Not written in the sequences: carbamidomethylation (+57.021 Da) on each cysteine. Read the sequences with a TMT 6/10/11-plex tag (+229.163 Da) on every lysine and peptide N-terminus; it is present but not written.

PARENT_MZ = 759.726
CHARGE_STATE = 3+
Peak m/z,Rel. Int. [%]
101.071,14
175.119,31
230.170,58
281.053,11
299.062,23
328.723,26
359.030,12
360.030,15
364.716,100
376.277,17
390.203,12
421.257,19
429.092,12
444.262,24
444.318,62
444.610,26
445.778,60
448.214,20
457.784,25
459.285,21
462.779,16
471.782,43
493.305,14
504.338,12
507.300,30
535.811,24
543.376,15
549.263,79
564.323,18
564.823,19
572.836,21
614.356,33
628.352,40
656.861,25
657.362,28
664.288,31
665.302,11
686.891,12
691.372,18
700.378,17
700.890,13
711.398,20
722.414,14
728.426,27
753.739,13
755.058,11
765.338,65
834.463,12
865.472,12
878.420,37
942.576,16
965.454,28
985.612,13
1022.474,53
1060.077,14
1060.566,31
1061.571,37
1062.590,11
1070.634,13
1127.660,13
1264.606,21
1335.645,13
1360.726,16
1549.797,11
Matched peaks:
y1	175.12
y4	448.21
y5	549.26
y6	664.29
y7	765.34
y8	878.42
y9	965.45
y10	1022.47
b4	728.43
b4²⁺	364.72
b5²⁺	421.26
b6²⁺	471.78
b7²⁺	507.30
b8²⁺	535.81
b9²⁺	564.32
b10²⁺	628.35
b11²⁺	656.86
b12²⁺	700.38
b4-NH3	711.40
b6-H2O²⁺	462.78
b12-H2O²⁺	691.37
Q immonium	101.07
tag ion	230.17
b9²⁺ 13C	564.82
b11²⁺ 13C	657.36
Hits:
1) RVQDLTAGGQGSLTDTGSER, 0.99
Mods: only the fixed ones
Elemental formula: C89[13C]4H158N29[15N]O36
Calculated monoisotopic mass: 2276.1560 Da
Explained intensity: 54%
Backbone bonds with an ion: 14 of 19
Taxon: Rattus norvegicus
Order not fixed by the main ion series: R1-D4, G17-E19

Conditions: The sample was taken from Rattus norvegicus. Sample conditions: strain: INS-1E; material: cell lysate; medium: Krebs-Ringer bicarbonate HEPES buffer; multiplexed conditions: high glucose 16.7 mM and low glucose 2.5 mM at 5, 30 and 60 min. The digesting enzyme was trypsin. The mass spectrometer was LTQ Orbitrap Elite.